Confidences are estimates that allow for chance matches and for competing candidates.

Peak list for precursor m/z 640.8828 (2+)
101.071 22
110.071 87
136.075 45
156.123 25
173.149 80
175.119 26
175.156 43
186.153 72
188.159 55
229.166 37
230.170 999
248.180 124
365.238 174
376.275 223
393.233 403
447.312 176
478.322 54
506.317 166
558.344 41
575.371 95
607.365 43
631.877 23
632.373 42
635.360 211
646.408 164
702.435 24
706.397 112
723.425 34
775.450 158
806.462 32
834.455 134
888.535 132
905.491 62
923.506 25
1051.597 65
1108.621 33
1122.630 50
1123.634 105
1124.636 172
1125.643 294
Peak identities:
101.071	Imm-Q
136.075	Imm-Y
230.170	intact tag
365.238	a1
376.275	y1
393.233	b1
447.312	y2
478.322	a2
506.317	b2
558.344	y3-NH3
575.371	y3
607.365	a3
631.877	p-H2O 2+
632.373	p-NH3 2+
635.360	b3
646.408	y4
706.397	b4
775.450	y5
806.462	a5
834.455	b5
888.535	y6
905.491	b6
Peptide: (tmt)-YIEAQAK(tmt)
Match probability: 99%
Theoretical neutral mass: 1279.7542 Da | Mass error: -2.4 ppm | Intensity explained: 72% | Cleavages seen: 6 of 6 | Protein: Golgin subfamily A member 4 (si:ch211-14a17.10, A0A669CZR7) | Protein's organism: Oreochromis niloticus | Stretches of unproven order: none

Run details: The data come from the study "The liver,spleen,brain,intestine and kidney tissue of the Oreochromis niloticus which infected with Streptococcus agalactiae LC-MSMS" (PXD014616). Sample: Oreochromis niloticus niloticus. Sample details: fraction: 10. The proteins were cleaved with trypsin. Spectra were acquired by HCD fragmentation; the instrument was Q Exactive.